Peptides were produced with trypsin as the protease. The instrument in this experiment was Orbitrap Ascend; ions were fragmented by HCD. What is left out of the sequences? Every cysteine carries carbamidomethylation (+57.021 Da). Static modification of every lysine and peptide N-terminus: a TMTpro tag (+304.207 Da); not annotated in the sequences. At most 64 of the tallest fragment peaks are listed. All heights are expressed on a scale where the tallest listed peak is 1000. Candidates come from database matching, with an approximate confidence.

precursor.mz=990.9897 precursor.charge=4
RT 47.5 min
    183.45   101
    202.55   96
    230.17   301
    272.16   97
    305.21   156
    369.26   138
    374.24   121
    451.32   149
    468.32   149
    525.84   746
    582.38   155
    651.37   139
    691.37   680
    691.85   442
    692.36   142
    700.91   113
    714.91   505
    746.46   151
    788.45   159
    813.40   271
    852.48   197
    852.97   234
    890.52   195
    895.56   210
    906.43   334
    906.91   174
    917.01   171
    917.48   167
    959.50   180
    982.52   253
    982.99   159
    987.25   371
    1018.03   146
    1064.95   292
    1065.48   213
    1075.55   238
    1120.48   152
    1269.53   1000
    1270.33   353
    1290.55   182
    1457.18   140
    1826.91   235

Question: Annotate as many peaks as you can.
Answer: y1 +K = 451.32, y4 +PPT = 746.46, y6 +SG = 890.52, y10 2+ = 691.37, y12 2+ +ED = 813.40, y14 2+ +AD = 906.43, b1 2+ +K = 369.26, b3 2+ +VV = 468.32, b4 2+ +D = 525.84, b7 2+ +YSQ = 714.91, b8 2+ +F = 788.45, b9 2+ +Q = 852.48, b10 2+ +E = 917.01, b12 2+ +SD = 1018.03, b13 2+ +D = 1075.55, y18-H2O 2+ = 1120.48, tag ion = 305.21

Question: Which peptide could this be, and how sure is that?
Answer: KVVDYSQFQESDDADEDYGRDSGPPTK [99%]

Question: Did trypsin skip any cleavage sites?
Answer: n = 2; after K1 and R20.

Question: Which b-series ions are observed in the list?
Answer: b1, b3, b4, b7, b8, b9, b10, b12 and b13.

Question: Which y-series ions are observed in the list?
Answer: y1, y4, y6, y10, y12 and y14.

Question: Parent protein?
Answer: Nuclear ubiquitous casein and cyclin-dependent kinase substrate 1 (NUCKS1, Q9H1E3, Homo sapiens), residues 9 to 35.